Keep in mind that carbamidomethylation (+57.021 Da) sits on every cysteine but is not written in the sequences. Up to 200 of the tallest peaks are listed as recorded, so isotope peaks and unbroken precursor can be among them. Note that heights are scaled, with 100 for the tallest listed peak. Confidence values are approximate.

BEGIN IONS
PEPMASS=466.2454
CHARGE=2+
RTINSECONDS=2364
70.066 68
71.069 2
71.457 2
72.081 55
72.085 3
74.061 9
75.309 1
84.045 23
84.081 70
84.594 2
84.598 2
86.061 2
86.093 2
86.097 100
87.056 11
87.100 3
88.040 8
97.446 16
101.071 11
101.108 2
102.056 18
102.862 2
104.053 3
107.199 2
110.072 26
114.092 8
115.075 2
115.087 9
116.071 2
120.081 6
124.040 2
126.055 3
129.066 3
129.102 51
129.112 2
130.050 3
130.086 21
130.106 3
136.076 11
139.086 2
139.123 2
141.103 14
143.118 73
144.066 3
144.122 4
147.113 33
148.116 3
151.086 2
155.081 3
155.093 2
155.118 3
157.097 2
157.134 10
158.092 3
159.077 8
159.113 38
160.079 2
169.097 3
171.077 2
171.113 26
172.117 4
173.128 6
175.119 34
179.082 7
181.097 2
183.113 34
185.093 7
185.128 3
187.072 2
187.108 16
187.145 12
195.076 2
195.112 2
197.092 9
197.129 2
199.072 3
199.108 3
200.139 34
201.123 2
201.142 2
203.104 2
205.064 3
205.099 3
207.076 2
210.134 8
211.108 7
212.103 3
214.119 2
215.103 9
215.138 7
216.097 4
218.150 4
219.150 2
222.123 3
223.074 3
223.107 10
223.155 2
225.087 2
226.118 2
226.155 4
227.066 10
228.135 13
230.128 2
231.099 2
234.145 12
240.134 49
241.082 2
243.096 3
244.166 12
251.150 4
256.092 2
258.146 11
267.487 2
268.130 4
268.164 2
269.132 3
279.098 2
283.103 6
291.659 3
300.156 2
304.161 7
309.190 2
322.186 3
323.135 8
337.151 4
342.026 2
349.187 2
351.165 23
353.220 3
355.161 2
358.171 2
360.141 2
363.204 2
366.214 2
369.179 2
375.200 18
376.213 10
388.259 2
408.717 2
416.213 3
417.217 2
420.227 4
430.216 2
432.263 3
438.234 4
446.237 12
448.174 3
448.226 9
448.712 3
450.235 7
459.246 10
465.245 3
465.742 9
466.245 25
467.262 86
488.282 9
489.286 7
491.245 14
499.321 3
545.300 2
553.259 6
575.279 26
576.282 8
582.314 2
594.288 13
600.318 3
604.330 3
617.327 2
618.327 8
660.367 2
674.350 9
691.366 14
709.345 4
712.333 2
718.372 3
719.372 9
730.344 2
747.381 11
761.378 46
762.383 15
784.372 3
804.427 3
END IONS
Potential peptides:
* AVSVEAAER (very strong)
Formula: C38H66N12O15; Explained intensity: 27%; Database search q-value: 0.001; Protein match: SRC kinase signaling inhibitor 1 (Srcin1, Q9QWI6); Order taken from the database: A1-V2
Peaks accounted for: 72.081 -> Imm-V, 84.045 -> Imm-E-H2O, 102.056 -> Imm-E, 129.112 -> Imm-R, 143.118 -> a2, 144.122 -> a2+i, 158.092 -> y1-NH3, 171.113 -> b2, 172.117 -> b2+i, 175.119 -> y1, 240.134 -> b3-H2O, 258.146 -> b3, 300.156 -> internal VEA, 304.161 -> y2, 358.171 -> y3-NH3, 375.200 -> y3, 446.237 -> y4, 466.245 -> prec^2, 575.279 -> y5, 576.282 -> y5+i, 674.350 -> y6, 761.378 -> y7, 762.383 -> y7+i

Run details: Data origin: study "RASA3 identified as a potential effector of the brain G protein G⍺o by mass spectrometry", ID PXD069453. Species of origin: Mus musculus. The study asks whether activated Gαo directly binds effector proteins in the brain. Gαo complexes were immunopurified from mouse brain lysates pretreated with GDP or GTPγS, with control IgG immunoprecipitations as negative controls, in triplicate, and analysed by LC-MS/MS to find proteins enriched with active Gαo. The sample: material: whole brain lysate immunoprecipitate; treatment: anti-Gαo IP, GTPγS; dose: 100 µM nucleotide; extract: gel plug in-gel tryptic digest. The proteins underwent trypsin digestion. These are HCD spectra acquired on Q Exactive Plus.